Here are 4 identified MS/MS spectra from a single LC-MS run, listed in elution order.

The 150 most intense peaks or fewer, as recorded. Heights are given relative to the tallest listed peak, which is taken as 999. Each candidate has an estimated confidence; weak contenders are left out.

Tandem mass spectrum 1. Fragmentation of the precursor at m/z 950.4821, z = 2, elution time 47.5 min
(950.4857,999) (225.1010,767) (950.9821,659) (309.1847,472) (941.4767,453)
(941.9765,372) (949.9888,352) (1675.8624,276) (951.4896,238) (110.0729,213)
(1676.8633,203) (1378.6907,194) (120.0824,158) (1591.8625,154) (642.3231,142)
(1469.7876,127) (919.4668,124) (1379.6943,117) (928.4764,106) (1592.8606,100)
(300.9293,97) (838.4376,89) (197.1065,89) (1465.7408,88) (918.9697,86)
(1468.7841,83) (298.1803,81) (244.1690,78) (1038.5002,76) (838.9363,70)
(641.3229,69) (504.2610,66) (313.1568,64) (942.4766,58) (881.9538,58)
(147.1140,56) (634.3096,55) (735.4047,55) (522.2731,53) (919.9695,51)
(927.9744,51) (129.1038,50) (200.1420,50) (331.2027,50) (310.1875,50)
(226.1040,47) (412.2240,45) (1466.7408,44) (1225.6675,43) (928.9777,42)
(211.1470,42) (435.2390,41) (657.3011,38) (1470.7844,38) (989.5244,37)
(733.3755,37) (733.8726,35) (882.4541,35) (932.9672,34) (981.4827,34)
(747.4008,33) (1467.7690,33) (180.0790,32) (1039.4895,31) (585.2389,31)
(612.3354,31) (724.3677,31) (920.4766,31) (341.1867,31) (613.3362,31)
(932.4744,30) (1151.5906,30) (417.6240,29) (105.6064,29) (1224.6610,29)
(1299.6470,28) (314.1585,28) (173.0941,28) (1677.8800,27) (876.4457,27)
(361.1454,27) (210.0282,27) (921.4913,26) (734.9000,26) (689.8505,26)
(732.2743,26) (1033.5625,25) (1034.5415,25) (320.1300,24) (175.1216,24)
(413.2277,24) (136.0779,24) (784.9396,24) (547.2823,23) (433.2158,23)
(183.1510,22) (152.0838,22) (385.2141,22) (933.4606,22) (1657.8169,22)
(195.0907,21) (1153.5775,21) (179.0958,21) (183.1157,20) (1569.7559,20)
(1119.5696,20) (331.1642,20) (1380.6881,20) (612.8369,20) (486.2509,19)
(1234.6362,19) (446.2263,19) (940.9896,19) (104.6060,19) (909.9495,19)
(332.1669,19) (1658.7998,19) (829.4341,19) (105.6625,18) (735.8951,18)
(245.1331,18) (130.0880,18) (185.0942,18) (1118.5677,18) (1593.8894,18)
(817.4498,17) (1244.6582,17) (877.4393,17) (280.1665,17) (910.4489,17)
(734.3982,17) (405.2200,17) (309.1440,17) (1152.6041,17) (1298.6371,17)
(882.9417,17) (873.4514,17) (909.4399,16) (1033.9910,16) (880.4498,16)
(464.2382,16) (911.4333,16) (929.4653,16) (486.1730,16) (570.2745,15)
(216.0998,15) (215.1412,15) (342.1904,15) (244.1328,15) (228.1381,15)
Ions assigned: 147.11 [y1], 244.17 [y2], 331.20 [y3], 446.23 [y4], 547.28 [y5], 634.31 [y6], 747.40 [y7], 876.45 [y8], 989.52 [y9], 1118.57 [y10], 641.32 [y11 2+], 1378.69 [y12], 689.85 [y12 2+], 1465.74 [y13], 733.38 [y13 2+], 1675.86 [y15], 838.44 [y15 2+], 881.95 [y16 2+], 225.10 [b2], 435.24 [b4], 522.27 [b5], 911.43 [b8], 1153.58 [b10], 1569.76 [b14], 129.10 [y1-H2O], 130.09 [y1-NH3], 724.37 [y13-H2O 2+], 829.43 [y15-H2O 2+], 873.45 [y16-NH3 2+], 504.26 [b5-H2O], 197.11 [a2], 941.48 [precursor-H2O 2+], 950.49 [precursor 2+], 183.15 [int PL-CO], 185.09 [int SP], 211.15 [int PL], 280.17 [int SPL-H2O], 298.18 [int SPL], 385.21 [int SPLS], 110.07 [imm. H], 136.08 [imm. Y], 226.10 [b2 M+1], 733.87 [y13 2+ M+1], 838.94 [y15 2+ M+1], 882.45 [y16 2+ M+1], 941.98 [precursor-H2O 2+ M+1], 942.48 [precursor-H2O 2+ M+2], 950.98 [precursor 2+ M+1], 951.49 [precursor 2+ M+2], 1119.57 [y10 M+1], 1379.69 [y12 M+1], 1380.69 [y12 M+2], 1466.74 [y13 M+1], 1676.86 [y15 M+1], 1677.88 [y15 M+2]
Assignment: HSPLSPYELELSTDSPK 0.99

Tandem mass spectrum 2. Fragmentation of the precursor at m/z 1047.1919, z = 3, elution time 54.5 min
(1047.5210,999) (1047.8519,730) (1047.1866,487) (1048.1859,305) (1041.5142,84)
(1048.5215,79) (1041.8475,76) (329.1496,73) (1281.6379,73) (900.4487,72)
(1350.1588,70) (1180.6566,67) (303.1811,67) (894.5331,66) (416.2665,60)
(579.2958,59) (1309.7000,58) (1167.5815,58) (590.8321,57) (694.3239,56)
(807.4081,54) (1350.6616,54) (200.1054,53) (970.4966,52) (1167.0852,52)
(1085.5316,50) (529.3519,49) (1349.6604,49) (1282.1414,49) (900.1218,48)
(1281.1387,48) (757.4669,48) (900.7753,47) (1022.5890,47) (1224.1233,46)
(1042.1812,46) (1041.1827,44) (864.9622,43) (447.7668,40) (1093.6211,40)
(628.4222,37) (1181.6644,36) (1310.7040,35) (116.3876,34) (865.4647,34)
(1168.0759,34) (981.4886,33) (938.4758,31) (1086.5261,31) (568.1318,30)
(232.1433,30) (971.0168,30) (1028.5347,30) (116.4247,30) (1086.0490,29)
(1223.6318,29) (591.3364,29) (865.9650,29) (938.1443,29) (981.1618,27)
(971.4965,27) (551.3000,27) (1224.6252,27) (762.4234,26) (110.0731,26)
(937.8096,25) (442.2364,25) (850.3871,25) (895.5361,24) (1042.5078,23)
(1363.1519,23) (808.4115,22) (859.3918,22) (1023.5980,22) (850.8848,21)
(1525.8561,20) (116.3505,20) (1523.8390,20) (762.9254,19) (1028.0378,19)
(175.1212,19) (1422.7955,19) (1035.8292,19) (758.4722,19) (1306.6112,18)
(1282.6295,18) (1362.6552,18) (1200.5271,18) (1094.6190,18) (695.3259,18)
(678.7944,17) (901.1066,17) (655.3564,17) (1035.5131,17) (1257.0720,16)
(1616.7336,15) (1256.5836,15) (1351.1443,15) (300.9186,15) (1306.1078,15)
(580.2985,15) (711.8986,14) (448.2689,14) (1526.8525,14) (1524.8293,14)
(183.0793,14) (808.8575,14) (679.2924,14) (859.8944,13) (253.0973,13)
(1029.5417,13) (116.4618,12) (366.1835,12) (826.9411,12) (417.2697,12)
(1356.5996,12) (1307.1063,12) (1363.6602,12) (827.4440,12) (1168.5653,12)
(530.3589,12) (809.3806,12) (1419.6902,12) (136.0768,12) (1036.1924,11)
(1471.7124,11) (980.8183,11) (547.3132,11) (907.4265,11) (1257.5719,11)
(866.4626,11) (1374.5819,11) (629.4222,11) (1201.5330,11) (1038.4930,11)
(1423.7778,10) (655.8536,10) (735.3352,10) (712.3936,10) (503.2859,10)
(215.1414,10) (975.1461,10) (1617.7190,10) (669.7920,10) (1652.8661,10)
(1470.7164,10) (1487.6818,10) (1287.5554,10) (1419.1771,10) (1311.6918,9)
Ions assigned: 175.12 [y1], 232.14 [y2], 303.18 [y3], 416.27 [y4], 529.35 [y5], 628.42 [y6], 757.47 [y7], 894.53 [y8], 447.77 [y8 2+], 1022.59 [y9], 1093.62 [y10], 547.31 [y10 2+], 1180.66 [y11], 590.83 [y11 2+], 1309.70 [y12], 655.36 [y12 2+], 1422.80 [y13], 711.90 [y13 2+], 1523.84 [y14], 762.42 [y14 2+], 1652.87 [y15], 826.94 [y15 2+], 1028.04 [y19 2+], 1085.53 [y20 2+], 1167.09 [y21 2+], 1223.63 [y22 2+], 1281.14 [y23 2+], 1349.66 [y24 2+], 937.81 [y25 3+], 1470.72 [y26 2+], 980.82 [y26 3+], 200.11 [b2], 329.15 [b3], 442.24 [b4], 579.30 [b5], 694.32 [b6], 807.41 [b7], 1200.53 [b10], 1287.56 [b11], 1374.58 [b12], 1487.68 [b13], 1616.73 [b14], 808.86 [b14 2+], 859.39 [b15 2+], 1256.58 [b22 2+], 1306.11 [b23 2+], 1362.66 [b24 2+], 1419.18 [b25 2+], 503.29 [y9-NH3 2+], 183.08 [b2-NH3], 1356.60 [b12-H2O], 678.79 [b12-H2O 2+], 735.34 [b13-H2O 2+], 850.39 [b15-H2O 2+], 907.43 [b16-NH3 2+], 551.30 [a5], 1041.18 [precursor-H2O 3+], 1047.19 [precursor 3+], 215.14 [int TL], 253.10 [int HD], 366.18 [int LHD], 110.07 [imm. H], 136.08 [imm. Y], 417.27 [y4 M+1], 448.27 [y8 2+ M+1], 530.36 [y5 M+1], 580.30 [b5 M+1], 591.34 [y11 2+ M+1], 629.42 [y6 M+1], 655.85 [y12 2+ M+1], 679.29 [b12-H2O 2+ M+1], 695.33 [b6 M+1], 758.47 [y7 M+1], 762.93 [y14 2+ M+1], 808.41 [b7 M+1], 827.44 [y15 2+ M+1], 850.88 [b15-H2O 2+ M+1], 859.89 [b15 2+ M+1], 895.54 [y8 M+1], 938.14 [y25 3+ M+1], 938.48 [y25 3+ M+2], 1023.60 [y9 M+1], 1028.53 [y19 2+ M+1], 1041.51 [precursor-H2O 3+ M+1], 1041.85 [precursor-H2O 3+ M+2], 1042.18 [precursor-H2O 3+ M+3], 1047.52 [precursor 3+ M+1], 1047.85 [precursor 3+ M+2], 1048.19 [precursor 3+ M+3], 1094.62 [y10 M+1], 1167.58 [y21 2+ M+1], 1168.08 [y21 2+ M+2], 1181.66 [y11 M+1], 1201.53 [b10 M+1], 1224.12 [y22 2+ M+1], 1224.63 [y22 2+ M+2], 1281.64 [y23 2+ M+1], 1282.14 [y23 2+ M+2], 1306.61 [b23 2+ M+1], 1307.11 [b23 2+ M+2], 1310.70 [y12 M+1], 1350.16 [y24 2+ M+1], 1350.66 [y24 2+ M+2], 1363.15 [b24 2+ M+1], 1363.66 [b24 2+ M+2], 1419.69 [b25 2+ M+1], 1524.83 [y14 M+1]
Assignment: AQELHDLYDDSSLETLESAQHEVIIAGR 0.99

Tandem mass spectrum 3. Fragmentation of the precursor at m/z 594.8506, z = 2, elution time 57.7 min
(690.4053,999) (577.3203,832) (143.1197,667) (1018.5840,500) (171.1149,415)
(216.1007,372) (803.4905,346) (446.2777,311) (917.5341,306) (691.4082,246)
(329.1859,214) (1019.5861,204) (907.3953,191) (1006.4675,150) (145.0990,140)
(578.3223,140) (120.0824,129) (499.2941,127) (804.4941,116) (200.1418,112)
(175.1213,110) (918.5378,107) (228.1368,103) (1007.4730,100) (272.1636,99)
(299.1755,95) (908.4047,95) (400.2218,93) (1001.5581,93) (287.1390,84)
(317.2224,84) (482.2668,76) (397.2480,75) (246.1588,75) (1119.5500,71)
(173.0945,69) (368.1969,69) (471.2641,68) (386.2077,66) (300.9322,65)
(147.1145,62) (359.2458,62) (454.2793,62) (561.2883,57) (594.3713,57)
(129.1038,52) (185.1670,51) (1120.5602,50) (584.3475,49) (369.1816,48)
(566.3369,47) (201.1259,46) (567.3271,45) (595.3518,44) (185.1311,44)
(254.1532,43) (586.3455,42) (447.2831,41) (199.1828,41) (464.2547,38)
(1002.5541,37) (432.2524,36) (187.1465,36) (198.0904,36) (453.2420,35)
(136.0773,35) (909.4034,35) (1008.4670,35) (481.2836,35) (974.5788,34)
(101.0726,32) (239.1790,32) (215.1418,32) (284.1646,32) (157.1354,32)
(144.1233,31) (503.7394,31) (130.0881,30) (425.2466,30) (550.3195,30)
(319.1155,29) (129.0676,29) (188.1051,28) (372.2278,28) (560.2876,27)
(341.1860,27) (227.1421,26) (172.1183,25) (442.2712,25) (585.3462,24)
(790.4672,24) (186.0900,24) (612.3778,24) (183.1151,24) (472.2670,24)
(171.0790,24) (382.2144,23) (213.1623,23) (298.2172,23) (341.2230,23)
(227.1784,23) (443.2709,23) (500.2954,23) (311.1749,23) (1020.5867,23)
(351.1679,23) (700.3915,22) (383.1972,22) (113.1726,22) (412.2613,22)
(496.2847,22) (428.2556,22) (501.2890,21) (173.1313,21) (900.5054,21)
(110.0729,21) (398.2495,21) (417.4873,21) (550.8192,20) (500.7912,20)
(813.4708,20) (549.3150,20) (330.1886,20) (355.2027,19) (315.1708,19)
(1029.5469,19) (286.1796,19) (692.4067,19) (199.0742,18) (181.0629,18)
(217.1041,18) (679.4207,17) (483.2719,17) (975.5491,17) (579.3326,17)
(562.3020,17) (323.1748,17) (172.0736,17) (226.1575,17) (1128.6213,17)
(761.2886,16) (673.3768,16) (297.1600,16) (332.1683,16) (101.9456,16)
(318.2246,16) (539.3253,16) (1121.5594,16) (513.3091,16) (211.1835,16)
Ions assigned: 175.12 [y1], 246.16 [y2], 359.25 [y3], 446.28 [y4], 577.32 [y5], 690.41 [y6], 803.49 [y7], 917.53 [y8], 1018.58 [y9], 171.11 [b2], 272.16 [b3], 386.21 [b4], 499.29 [b5], 612.38 [b6], 560.29 [y5-NH3], 673.38 [y6-NH3], 900.51 [y8-NH3], 1001.56 [y9-NH3], 550.32 [y10-H2O 2+], 254.15 [b3-H2O], 368.20 [b4-H2O], 369.18 [b4-NH3], 481.28 [b5-H2O], 482.27 [b5-NH3], 143.12 [a2], 157.14 [int IA-CO], 173.13 [int VT-CO], 183.12 [int VT-H2O], 185.13 [int IA], 188.11 [int TN-CO], 198.09 [int TN-H2O], 199.18 [int LL-CO], 200.14 [int NL-CO], 201.13 [int VT], 216.10 [int TN], 227.18 [int LL], 228.14 [int NL], 297.16 [int VTN-H2O], 311.17 [int TNL-H2O], 315.17 [int VTN], 329.19 [int TNL], 332.17 [int LMS], 341.22 [int NLL], 428.26 [int VTNL], 442.27 [int TNLL], 472.27 [int NLLM], 144.12 [a2 M+1], 172.12 [b2 M+1], 217.10 [int TN M+1], 330.19 [int TNL M+1], 447.28 [y4 M+1], 483.27 [b5-NH3 M+1], 500.30 [b5 M+1], 550.82 [y10-H2O 2+ M+1], 578.32 [y5 M+1], 691.41 [y6 M+1], 692.41 [y6 M+2], 804.49 [y7 M+1], 918.54 [y8 M+1], 1002.55 [y9-NH3 M+1], 1019.59 [y9 M+1], 1020.59 [y9 M+2]
Assignment: AVTNLLMSIAR 0.99

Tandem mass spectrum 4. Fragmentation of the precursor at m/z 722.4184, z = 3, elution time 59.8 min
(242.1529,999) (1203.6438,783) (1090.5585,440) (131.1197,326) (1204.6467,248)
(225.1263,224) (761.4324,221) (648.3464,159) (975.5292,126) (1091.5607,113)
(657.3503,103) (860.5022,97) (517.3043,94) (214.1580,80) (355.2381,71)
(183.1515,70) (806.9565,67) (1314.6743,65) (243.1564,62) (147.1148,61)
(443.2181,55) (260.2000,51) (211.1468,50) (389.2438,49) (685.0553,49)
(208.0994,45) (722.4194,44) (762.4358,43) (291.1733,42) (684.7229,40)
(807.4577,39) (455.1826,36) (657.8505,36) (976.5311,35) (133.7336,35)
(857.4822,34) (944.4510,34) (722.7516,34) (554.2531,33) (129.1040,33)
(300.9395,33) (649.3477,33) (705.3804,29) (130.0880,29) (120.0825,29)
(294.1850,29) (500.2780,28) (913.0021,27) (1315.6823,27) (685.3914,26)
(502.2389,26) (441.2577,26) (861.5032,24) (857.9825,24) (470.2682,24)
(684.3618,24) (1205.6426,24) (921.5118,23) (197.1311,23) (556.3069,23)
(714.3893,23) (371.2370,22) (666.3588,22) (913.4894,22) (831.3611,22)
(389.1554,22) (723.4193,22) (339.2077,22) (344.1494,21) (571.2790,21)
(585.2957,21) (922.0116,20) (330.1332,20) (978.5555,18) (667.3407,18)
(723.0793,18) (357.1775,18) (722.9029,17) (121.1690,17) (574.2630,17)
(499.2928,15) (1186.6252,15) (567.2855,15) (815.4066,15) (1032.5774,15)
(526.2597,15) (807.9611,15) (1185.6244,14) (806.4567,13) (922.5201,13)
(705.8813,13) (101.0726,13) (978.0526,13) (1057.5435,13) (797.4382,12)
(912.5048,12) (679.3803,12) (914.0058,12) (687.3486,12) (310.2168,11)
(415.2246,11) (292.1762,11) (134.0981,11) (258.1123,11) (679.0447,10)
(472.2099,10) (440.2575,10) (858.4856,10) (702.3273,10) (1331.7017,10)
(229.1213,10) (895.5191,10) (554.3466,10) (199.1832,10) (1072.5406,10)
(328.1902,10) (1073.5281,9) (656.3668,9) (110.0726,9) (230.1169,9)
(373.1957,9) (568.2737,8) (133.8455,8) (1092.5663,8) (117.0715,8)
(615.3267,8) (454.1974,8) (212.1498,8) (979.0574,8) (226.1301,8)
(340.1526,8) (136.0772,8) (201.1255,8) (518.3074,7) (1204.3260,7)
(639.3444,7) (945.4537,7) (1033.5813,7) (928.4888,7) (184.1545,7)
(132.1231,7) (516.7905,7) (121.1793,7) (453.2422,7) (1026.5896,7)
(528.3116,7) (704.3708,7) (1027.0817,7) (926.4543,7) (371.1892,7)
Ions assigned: 147.11 [y1], 294.19 [y2], 441.26 [y3], 554.35 [y4], 895.52 [y7], 1032.58 [y8], 516.79 [y8 2+], 806.96 [y13 2+], 857.48 [y14 2+], 921.51 [y15 2+], 978.05 [y16 2+], 1026.59 [y17 2+], 684.72 [y17 3+], 211.15 [b2], 806.46 [b14 2+], 129.10 [y1-H2O], 130.09 [y1-NH3], 912.50 [y15-H2O 2+], 913.00 [y15-NH3 2+], 183.15 [a2], 722.42 [precursor 3+], 101.07 [imm. Q], 110.07 [imm. H], 120.08 [imm. F], 184.15 [a2 M+1], 212.15 [b2 M+1], 685.06 [y17 3+ M+1], 685.39 [y17 3+ M+2], 722.75 [precursor 3+ M+1], 723.08 [precursor 3+ M+2], 723.42 [precursor 3+ M+3], 807.46 [y13 2+ M+1], 807.96 [y13 2+ M+2], 857.98 [y14 2+ M+1], 858.49 [y14 2+ M+2], 922.01 [y15 2+ M+1], 922.52 [y15 2+ M+2], 978.56 [y16 2+ M+1], 979.06 [y16 2+ M+2], 1033.58 [y8 M+1]
Assignment: IPIQTPLEQLHQNVLFFK 0.90

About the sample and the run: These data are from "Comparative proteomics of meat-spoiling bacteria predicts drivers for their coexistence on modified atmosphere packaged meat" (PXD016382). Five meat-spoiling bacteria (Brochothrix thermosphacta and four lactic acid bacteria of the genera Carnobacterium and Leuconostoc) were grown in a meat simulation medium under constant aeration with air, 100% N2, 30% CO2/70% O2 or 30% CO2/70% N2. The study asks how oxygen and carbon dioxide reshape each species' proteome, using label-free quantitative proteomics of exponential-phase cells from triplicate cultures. Sample details: material: bacterial cells; medium: meat simulation medium; time: exponential growth phase. Proteolysis was carried out with trypsin. Run on Q Exactive HF-X, fragmented with HCD.